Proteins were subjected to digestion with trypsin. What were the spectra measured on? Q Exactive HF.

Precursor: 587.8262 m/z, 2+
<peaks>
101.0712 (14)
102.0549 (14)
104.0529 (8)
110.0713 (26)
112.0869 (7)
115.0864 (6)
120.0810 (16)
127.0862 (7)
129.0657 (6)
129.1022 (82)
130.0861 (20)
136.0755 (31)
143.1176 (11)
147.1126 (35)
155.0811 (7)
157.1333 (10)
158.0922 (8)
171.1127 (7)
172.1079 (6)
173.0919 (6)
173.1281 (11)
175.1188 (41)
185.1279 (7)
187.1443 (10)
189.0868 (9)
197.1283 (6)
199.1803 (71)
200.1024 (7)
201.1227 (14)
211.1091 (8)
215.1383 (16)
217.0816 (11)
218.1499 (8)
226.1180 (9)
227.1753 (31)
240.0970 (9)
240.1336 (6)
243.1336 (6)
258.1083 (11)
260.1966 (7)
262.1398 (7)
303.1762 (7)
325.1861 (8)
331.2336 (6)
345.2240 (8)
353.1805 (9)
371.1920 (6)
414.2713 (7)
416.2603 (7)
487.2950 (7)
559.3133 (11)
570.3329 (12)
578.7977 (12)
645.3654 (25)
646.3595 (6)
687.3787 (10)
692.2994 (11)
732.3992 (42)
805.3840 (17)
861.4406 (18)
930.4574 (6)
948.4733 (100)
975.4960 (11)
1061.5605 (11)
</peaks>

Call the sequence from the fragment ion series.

The precursor has m/z 587.8262 and charge 2+, which gives a neutral mass of 1173.638 Da.

Reading from the C-terminal end, the y series starts at water plus a proton (19.018):
y1 175.1188: +156.1010 = R
y3 345.2240: +170.1052 = a mass that would fit A + V, or G + L/I
y4 416.2603: +71.0363 = A
y5 487.2950: +71.0347 = A
y7 645.3654: +158.0704 = a mass that would fit A + S, or G + T
y8 732.3992: +87.0338 = S
y9 861.4406: +129.0414 = E
y10 948.4733: +87.0327 = S
y11 1061.5605: +113.0872 = L/I
Remainder from the last y ion to MH+: 113.08 = L/I

Reading, N- to C-terminus: LLSES[158.0704]AA[170.1052]R (unresolved stretches are given as masses). I and L are not distinguished.

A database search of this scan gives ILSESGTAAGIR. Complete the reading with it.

158.0704 = GT (calculated 158.069)
170.1052 = GI (calculated 170.106)
Whole peptide: calculated 1173.635 Da, measured 1173.638.

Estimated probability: 99%
Ions assigned: 948.4733 = y10, 199.1803 = a2, 732.3992 = y8, 175.1188 = y1, 227.1753 = b2, 645.3654 = y7, 861.4406 = y9, 102.0549 = E immonium, 570.3329 = y6-H2O, 1061.5605 = y11, 345.2240 = y3, 158.0922 = y1-NH3, 112.0869 = R-NH3 immonium, 200.1024 = internal-AAG, 416.2603 = y4, 487.2950 = y5, 930.4574 = y10-H2O